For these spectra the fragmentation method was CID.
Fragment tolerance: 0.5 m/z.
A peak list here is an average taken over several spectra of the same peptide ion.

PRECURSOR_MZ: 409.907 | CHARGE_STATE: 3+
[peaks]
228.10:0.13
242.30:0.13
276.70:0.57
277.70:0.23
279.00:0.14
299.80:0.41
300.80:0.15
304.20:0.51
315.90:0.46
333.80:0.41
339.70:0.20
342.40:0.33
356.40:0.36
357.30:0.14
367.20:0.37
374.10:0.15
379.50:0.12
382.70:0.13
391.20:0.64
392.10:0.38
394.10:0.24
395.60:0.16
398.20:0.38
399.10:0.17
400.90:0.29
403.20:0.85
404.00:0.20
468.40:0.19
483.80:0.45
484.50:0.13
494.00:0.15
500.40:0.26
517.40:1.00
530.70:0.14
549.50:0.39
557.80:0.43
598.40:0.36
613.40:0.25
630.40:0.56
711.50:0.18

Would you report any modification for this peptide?
Modifications to report: none.

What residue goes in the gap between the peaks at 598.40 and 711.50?
The difference is 113.10, which corresponds to leucine or isoleucine (L/I), residue mass 113.08.

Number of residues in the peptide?
Peptide length = 10 residues.

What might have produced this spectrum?
IKDIQLNVER
ID confidence: almost certain

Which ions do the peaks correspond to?
517.40	y4
403.20	y3
630.40	y5
304.20	y2
315.90	y5²⁺
557.80	y9²⁺
299.80	b5²⁺
598.40	b5
356.40	b6²⁺
613.40	y5-NH3
711.50	b6
494.00	y8²⁺
242.30	b2

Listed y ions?
y2, y3, y4, y5, y8 and y9.

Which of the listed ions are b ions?
b2, b5 and b6.